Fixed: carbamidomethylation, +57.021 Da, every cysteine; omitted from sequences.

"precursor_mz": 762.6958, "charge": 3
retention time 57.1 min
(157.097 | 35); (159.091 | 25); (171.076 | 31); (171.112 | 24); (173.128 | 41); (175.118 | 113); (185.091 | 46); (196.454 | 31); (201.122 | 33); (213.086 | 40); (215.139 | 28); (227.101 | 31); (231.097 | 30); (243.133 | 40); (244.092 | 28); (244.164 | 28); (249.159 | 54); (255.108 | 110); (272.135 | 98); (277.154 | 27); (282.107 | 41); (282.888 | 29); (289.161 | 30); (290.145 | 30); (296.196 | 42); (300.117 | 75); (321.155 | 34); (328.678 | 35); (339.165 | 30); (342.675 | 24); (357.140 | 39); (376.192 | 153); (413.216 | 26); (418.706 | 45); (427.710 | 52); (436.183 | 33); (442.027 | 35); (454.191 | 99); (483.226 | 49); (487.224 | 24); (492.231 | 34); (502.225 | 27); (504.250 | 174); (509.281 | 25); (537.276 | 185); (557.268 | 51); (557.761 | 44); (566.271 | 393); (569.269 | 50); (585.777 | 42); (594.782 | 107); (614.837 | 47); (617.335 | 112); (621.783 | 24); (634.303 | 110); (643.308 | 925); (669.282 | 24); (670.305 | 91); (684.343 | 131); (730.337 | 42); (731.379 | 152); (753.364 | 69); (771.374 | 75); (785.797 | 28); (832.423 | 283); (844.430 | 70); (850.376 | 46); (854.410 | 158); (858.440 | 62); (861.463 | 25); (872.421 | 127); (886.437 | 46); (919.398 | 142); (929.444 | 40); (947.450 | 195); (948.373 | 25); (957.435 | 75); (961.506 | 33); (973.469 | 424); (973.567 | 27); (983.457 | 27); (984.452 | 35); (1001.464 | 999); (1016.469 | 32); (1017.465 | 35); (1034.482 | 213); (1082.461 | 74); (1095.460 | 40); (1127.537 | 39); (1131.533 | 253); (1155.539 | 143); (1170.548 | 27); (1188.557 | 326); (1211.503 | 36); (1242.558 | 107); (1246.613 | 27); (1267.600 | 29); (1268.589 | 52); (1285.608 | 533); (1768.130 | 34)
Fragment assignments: 175.118 = y1, 289.161 = y2, 376.192 = y3, 504.250 = y4, 617.335 = y5, 731.379 = y6, 832.423 = y7, 947.450 = y8, 1034.482 = y9, 1131.533 = y10, 566.271 = y10²⁺, 1188.557 = y11, 594.782 = y11²⁺, 1285.608 = y12, 643.308 = y12²⁺, 272.135 = b2, 537.276 = b5, 684.343 = b6, 342.675 = b6²⁺, 771.374 = b7, 872.421 = b8, 1001.464 = b9, 1155.539 = b11, 487.224 = y4-NH3, 929.444 = y8-H2O, 1016.469 = y9-H2O, 557.268 = y10-H2O²⁺, 557.761 = y10-NH3²⁺, 1170.548 = y11-H2O, 585.777 = y11-H2O²⁺, 1267.600 = y12-H2O, 1268.589 = y12-NH3, 634.303 = y12-H2O²⁺, 255.108 = b2-NH3, 753.364 = b7-H2O, 854.410 = b8-H2O, 427.710 = b8-H2O²⁺, 983.457 = b9-H2O, 492.231 = b9-H2O²⁺, 569.269 = b11-H2O²⁺, 509.281 = a5, 844.430 = a8, 973.469 = a9, 1127.537 = a11, 157.097 = internal-PS-CO, 185.091 = internal-PS, 213.086 = internal-TE-H2O, 227.101 = internal-EP, 231.097 = internal-TE, 282.107 = internal-PSD-H2O, 300.117 = internal-PSD, 339.165 = internal-PGPS, 357.140 = internal-GPSD, 413.216 = internal-PPAF, 454.191 = internal-PGPSD, 1017.465 = y9-H2O iso1
Match: DRPPAFSTEPGPSDTNLQSNR
Reliability: high
Modifications: none
Error: -0.7 ppm
Share of listed intensity explained: 81%
Protein match: NACHT domain-containing protein (A0A671W261)
Organism: Sparus aurata
Measured neutral mass: 2285.066 Da
Residues whose order the peaks leave open: D1-R2, P3-A5

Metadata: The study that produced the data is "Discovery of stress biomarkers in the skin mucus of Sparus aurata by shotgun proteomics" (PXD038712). The sample was obtained from Sparus aurata. Sample conditions: material: skin mucus; treatment: hypoxia. The protein sample was treated with trypsin for digestion. Instrument | Q Exactive.